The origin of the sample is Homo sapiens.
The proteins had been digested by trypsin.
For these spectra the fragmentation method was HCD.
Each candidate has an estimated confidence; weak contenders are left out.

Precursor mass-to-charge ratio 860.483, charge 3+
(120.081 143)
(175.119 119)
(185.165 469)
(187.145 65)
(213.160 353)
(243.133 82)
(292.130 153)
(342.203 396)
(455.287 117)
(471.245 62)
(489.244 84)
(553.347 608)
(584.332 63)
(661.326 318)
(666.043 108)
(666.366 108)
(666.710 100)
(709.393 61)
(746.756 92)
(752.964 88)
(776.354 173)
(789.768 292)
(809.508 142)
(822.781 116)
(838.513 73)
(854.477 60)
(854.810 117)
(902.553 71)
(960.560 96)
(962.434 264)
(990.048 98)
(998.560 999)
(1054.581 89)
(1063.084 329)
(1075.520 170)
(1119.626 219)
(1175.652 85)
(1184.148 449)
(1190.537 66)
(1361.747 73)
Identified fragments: 175.119 = y1, 489.244 = y4, 661.326 = y6, 776.354 = y7, 962.434 = y8, 1075.520 = y9, 998.560 = y17(2+), 1063.084 = y18(2+), 1119.626 = y19(2+), 746.756 = y19(3+), 1184.148 = y20(2+), 789.768 = y20(3+), 213.160 = b2, 342.203 = b3, 455.287 = b4, 584.332 = b5, 752.964 = b13(2+), 809.508 = b14(2+), 902.553 = b15(2+), 990.048 = y17-NH3(2+), 185.165 = a2, 854.477 = p-H2O(3+), 854.810 = p-NH3(3+), 243.133 = internal EI, 471.245 = internal VEIE
Candidates, best first:
#1 LVEIEPGKRIKLQIWDTAGQER: very likely
Modifications: none
Calculated mass: 2578.4231 Da
Bonds covered: 10 of 21
Protein's organism: Homo sapiens
Observed mass: 2578.427 Da
Order not shown by the fragments: L1-V2, P6-Q13, T17-A18, G19-E21